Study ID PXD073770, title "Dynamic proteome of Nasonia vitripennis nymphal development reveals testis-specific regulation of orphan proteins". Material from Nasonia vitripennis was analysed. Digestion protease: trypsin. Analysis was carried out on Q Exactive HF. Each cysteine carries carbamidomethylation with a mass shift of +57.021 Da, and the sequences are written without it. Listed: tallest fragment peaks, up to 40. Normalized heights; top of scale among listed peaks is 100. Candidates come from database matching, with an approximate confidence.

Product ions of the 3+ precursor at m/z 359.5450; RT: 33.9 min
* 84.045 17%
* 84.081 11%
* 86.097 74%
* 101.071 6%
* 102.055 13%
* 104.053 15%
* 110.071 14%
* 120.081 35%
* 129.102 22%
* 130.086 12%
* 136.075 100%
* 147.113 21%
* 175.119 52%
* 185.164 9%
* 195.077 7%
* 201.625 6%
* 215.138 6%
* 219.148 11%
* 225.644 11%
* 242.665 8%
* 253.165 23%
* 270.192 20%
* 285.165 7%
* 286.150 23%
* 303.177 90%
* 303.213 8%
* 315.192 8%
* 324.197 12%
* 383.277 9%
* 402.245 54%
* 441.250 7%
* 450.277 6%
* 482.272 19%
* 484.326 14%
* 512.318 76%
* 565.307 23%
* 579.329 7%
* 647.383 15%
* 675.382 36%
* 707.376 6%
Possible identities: {"IRLEYVQR": "secure"}
Calculated mass: 1075.6138 Da
Share of listed intensity explained: 74%
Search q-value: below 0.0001
Order not fixed by the main ion series: none
Annotated peaks: y1 (175.119), y2 (303.177), y3 (402.245), y3²⁺ (201.625), y4 (565.307), y7²⁺ (482.272), b2 (270.192), b3 (383.277), b4 (512.318), b5 (675.382), y2-H2O (285.165), y2-NH3 (286.150), b2-NH3 (253.165), a4 (484.326), a5 (647.383), imm. E-H2O (84.045), imm. L/I (86.097), imm. Q (101.071), imm. E (102.055), imm. Y (136.075)